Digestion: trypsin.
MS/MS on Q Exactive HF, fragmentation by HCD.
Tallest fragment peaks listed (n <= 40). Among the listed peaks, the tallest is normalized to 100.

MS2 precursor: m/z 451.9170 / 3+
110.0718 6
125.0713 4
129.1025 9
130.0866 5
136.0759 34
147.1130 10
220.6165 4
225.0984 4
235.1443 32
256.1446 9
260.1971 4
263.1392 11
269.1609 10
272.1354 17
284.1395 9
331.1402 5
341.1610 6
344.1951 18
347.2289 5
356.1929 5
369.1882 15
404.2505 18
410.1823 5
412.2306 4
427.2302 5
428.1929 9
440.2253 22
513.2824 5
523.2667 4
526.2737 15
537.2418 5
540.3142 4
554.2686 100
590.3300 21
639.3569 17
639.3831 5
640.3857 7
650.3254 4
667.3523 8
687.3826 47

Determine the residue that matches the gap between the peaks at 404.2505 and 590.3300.
Taking the difference yields 186.0795, in agreement with tryptophan (W), residue mass 186.0793.

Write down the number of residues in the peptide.
It contains 12 residues.

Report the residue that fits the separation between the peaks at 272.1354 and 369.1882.
The gap equals 97.0528 and corresponds to proline (P), which has a residue mass of 97.0528.

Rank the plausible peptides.
1. RDPANLPWGSLK (prob. 99%)

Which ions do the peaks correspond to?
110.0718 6 n/a
125.0713 4 n/a
129.1025 9 y1-18
130.0866 5 y1-17
136.0759 34 n/a
147.1130 10 y1
220.6165 4 b4^2
225.0984 4 n/a
235.1443 32 n/a
256.1446 9 int(PW-28)
260.1971 4 y2
263.1392 11 n/a
269.1609 10 n/a
272.1354 17 b2
284.1395 9 int(PW)
331.1402 5 int(WGS)
341.1610 6 int(PWG)
344.1951 18 y6^2
347.2289 5 y3
356.1929 5 n/a
369.1882 15 b3
404.2505 18 y4
410.1823 5 n/a
412.2306 4 a4
427.2302 5 n/a
428.1929 9 int(PWGS)
440.2253 22 b4
513.2824 5 n/a
523.2667 4 n/a
526.2737 15 a5
537.2418 5 b5-17
540.3142 4 n/a
554.2686 100 b5
590.3300 21 y5
639.3569 17 a6
639.3831 5 n/a
640.3857 7 n/a
650.3254 4 b6-17
667.3523 8 b6
687.3826 47 y6